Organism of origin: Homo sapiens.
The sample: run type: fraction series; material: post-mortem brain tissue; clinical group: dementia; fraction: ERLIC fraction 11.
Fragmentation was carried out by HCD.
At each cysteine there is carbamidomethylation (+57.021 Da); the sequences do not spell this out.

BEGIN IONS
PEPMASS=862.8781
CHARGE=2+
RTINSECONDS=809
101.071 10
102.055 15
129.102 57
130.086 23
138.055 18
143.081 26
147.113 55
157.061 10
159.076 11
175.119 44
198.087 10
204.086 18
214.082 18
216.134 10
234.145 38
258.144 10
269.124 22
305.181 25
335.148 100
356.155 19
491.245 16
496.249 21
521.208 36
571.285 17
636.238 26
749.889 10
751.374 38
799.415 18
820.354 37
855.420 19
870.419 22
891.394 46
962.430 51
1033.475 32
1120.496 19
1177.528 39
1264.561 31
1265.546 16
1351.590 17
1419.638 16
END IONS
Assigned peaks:
175.119: y1
335.148: y2
521.208: y4
636.238: y5
820.354: y7
891.394: y8
962.430: y9
1033.475: y10
1120.496: y11
1177.528: y12
1264.561: y13
1351.590: y14
143.081: b2
269.124: b4-H2O
356.155: b5-H2O
159.076: internal SA
Peptide call: AAGSSSSGSAAAALDADCR
Chance of being right: 99%
Other candidates: none close
PTMs: only the fixed ones; Precursor error: -0.9 ppm; Cleavages seen: 13 of 18; Protein match: Lysophosphatidylserine lipase ABHD12 (ABHD12, Q8N2K0); Measured neutral mass: 1723.742 Da